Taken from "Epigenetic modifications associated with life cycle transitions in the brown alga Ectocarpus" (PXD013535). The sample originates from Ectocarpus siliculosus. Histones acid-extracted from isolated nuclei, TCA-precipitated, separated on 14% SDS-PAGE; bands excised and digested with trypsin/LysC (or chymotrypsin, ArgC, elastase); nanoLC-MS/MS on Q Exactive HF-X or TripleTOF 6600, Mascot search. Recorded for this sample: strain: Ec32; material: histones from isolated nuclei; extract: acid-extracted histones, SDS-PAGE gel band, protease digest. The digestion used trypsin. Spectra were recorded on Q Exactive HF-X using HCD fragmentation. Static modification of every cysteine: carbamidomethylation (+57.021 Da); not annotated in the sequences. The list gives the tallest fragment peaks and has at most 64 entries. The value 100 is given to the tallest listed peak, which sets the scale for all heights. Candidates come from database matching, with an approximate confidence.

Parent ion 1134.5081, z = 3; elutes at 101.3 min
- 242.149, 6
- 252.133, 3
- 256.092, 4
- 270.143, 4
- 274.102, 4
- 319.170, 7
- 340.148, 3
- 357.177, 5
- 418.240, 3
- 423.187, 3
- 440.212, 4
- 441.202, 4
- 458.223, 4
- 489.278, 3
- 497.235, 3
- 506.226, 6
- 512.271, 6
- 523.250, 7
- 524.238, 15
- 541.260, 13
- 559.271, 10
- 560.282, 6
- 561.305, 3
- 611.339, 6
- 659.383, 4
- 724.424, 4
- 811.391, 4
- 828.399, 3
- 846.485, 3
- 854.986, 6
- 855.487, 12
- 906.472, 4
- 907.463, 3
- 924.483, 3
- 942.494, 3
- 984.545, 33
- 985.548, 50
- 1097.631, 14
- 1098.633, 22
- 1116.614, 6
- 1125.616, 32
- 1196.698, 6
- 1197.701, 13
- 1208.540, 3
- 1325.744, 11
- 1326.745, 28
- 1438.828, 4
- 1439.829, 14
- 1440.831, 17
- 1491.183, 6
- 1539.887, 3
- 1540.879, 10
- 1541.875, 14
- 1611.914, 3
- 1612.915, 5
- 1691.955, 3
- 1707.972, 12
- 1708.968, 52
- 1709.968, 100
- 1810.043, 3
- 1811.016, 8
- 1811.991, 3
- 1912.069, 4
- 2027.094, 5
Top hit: EGSFPGDMSLINPFEKEWESWTEEEQATK
Confidence: uncertain
Could also be: none close
Neutral mass: 3400.502 Da
Ion assignments: y10 at 1208.540 | y25^2 at 1491.183 | b3 at 274.102 | y5-NH3 at 559.271 | b3-H2O at 256.092
Likely also present: QLDTTPATIEVLPEVVAAVSGR/2 at m/z 1133.62, with b2 at 242.149 | y3 at 319.170 | b3 at 357.177 | y4 at 418.240 | b4 at 458.223 | y5 at 489.278 | y7 at 659.383 | y10 at 984.545 | y11 at 1097.631 | y12 at 1196.698 | y13 at 1325.744 | y14 at 1438.828 | y17 at 1707.972